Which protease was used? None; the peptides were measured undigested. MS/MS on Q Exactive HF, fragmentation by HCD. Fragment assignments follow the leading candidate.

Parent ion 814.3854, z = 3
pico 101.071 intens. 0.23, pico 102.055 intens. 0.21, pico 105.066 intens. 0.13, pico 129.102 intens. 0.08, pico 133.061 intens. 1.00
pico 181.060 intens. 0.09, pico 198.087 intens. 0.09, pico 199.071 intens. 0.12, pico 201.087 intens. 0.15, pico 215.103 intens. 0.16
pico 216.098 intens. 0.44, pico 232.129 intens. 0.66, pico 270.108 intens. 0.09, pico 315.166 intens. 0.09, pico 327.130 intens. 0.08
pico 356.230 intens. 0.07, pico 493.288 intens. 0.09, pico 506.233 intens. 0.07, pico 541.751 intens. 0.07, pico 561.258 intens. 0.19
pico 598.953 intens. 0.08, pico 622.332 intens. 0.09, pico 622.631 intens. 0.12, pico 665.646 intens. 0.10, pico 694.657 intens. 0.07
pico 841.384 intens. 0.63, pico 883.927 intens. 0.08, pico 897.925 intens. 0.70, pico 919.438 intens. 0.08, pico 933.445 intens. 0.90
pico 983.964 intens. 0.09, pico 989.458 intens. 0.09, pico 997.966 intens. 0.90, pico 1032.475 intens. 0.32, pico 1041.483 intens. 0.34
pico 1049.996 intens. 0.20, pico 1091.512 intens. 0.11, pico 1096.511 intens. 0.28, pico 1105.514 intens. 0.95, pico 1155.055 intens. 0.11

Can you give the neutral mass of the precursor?
It is 2440.134 Da, since (m/z − 1.00728) × 3 gives that value.

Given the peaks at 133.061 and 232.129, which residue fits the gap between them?
Gap: 99.068 | Match: valine (V) | Residue mass: 99.068

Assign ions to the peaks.
101.071 is Q immonium, 102.055 is E immonium, 133.061 is y1, 198.087 is SQ-H2O internal, 201.087 is EA internal, 215.103 is y2-NH3, 216.098 is SQ internal, 232.129 is y2, 315.166 is SQV internal, 356.230 is b3, 493.288 is b4, 506.233 is b8++, 541.751 is b9++, 622.332 is b5, 841.384 is b14++, 897.925 is b15++, 933.445 is b16++, 989.458 is b17-NH3++, 997.966 is b17++, 1032.475 is b18-H2O++, 1041.483 is b18++, 1096.511 is b19-H2O++, 1105.514 is b19++, 1155.055 is b20++

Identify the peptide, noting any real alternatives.
KVQHEMEEAQERADIAESQVN
Match confidence: high

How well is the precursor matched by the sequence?
Expected m/z 814.3836; deviation +2.3 ppm.

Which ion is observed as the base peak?
The peak at m/z 133.061 is y1: the last residue (N), charge 1+.